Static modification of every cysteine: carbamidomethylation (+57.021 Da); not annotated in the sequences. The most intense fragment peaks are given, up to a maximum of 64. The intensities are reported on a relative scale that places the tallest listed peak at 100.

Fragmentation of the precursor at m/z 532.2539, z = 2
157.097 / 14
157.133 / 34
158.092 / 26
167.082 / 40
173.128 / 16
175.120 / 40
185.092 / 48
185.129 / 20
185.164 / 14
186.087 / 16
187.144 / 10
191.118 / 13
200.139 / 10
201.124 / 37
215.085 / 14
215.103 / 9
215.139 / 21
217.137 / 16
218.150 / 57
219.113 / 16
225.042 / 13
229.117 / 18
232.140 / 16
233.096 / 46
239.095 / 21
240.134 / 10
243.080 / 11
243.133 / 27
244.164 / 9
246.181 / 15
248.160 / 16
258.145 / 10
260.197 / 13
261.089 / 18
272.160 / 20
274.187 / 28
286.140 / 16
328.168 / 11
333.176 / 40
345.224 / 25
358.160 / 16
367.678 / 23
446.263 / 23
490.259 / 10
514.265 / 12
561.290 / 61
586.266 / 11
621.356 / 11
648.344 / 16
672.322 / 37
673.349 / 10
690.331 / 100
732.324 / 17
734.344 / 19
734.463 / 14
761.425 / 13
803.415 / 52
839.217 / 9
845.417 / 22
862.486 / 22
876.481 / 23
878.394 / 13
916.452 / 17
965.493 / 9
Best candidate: EMIEDIDAK
Conf.: confident, 99%
Could also be: nothing close
Modifications: none
Molecular formula: C44H74N10O18S
Calculated monoisotopic mass: 1062.4903 Da
Precursor error: +2.7 ppm
Share of listed intensity explained: 37%
Backbone bonds with an ion: 6 of 8
Neutral mass: 1062.493 Da
Identified fragments:
218.150: y2
333.176: y3
446.263: y4
561.290: y5
690.331: y6
803.415: y7
261.089: b2
200.139: y2-H2O
201.124: y2-NH3
672.322: y6-H2O
916.452: y8-H2O
243.080: b2-H2O
233.096: a2
358.160: int. IED

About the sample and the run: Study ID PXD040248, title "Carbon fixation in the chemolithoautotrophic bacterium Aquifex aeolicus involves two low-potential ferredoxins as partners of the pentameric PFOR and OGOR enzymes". This one is from Aquifex aeolicus. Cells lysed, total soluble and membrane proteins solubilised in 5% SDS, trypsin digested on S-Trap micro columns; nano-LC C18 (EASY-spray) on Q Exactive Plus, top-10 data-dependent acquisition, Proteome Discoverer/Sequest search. The protease used was trypsin. How were the ions fragmented? By HCD.